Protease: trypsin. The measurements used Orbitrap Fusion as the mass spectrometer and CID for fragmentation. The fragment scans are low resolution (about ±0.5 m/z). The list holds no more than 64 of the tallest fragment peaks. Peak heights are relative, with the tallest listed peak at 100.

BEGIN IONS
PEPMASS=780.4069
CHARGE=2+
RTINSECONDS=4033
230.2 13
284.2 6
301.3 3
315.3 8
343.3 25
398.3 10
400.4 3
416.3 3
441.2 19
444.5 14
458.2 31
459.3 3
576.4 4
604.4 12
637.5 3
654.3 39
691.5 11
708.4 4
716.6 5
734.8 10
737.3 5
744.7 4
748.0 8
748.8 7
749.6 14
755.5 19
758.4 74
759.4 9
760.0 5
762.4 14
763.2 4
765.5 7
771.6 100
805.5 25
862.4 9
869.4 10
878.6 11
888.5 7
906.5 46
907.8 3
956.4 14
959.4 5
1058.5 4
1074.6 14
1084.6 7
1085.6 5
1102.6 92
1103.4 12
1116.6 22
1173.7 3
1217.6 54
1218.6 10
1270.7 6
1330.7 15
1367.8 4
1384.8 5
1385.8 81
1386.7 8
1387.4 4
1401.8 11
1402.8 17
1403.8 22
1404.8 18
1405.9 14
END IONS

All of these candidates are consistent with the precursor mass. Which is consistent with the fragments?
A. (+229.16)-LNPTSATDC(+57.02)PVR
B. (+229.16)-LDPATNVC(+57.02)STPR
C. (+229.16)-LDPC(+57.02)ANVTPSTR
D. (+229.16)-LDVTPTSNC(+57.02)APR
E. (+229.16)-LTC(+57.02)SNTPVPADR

Answer: E

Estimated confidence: 99%
Fragment annotation: a1 (315.3), b1 (343.3), a2 (416.3), y4-17 (441.2), b2 (444.5), y4 (458.2), y4 isotope (459.3), a3 (576.4), b3 (604.4), y6-17 (637.5), y6 (654.3), b4 (691.5), y7 (755.5), prec-18(2+) (771.6), b5 (805.5), y8 (869.4), b6-18 (888.5), b6 (906.5), y9 (956.4), a8 (1074.6), b8-18 (1084.6), b8 (1102.6), b8 isotope (1103.4), y10 (1116.6), y11 (1217.6), y11 isotope (1218.6), b10 (1270.7), b11-18 (1367.8), b11 (1385.8), b11 isotope (1386.7)